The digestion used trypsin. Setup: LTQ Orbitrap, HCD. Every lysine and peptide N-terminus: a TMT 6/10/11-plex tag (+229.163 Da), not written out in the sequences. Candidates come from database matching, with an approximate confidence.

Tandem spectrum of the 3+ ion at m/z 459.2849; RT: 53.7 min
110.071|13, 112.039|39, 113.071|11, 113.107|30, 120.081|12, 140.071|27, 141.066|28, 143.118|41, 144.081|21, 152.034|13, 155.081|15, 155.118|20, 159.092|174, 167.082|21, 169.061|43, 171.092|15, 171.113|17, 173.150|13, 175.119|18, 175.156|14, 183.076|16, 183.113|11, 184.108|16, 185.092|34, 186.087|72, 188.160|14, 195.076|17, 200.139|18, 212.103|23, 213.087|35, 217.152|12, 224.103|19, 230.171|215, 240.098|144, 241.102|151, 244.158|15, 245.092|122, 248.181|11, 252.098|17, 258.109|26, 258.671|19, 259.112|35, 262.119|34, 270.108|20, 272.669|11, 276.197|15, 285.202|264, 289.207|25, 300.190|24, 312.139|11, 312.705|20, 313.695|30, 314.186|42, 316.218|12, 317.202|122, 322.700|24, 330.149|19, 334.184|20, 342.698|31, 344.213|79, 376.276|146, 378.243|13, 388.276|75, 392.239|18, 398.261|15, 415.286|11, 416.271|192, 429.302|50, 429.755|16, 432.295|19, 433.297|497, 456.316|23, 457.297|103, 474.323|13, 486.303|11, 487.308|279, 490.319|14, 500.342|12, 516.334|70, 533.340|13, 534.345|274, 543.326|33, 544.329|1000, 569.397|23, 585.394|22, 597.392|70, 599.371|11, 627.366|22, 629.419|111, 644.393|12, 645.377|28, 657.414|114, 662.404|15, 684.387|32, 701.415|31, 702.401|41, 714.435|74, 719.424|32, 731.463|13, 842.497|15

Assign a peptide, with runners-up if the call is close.
SVAGIGQTGK
Probability correct: 90%

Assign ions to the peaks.
143.12 -> internal-VA-CO | 171.11 -> internal-VA | 186.09 -> internal-GQ | 217.15 -> y2^2 | 230.17 -> whole tag | 258.67 -> y3-H2O^2 | 289.21 -> a1 | 317.20 -> b1 | 322.70 -> y4-H2O^2 | 376.28 -> y1 | 388.28 -> a2 | 398.26 -> b2-H2O | 415.29 -> y2-H2O | 416.27 -> b2 | 433.30 -> y2 | 487.31 -> b3 | 516.33 -> y3-H2O | 534.35 -> y3 | 544.33 -> b4 | 629.42 -> a5 | 644.39 -> y4-H2O | 645.38 -> y4-NH3 | 657.41 -> b5 | 662.40 -> y4 | 701.42 -> y5-H2O | 702.40 -> y5-NH3 | 714.44 -> b6 | 719.42 -> y5 | 842.50 -> b7

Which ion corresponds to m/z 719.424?
The annotation at m/z 719.424 is y5, which stands for the last 5 residues (GQTGK), charge 1+.

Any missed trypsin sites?
Missed sites: 0.

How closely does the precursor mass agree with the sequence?
Taking 459.2818 as the calculated m/z, the error equals +6.7 ppm.

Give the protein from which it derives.
Scavenger receptor class B member 1 (SCARB1, Q8WTV0), residues 396 to 405.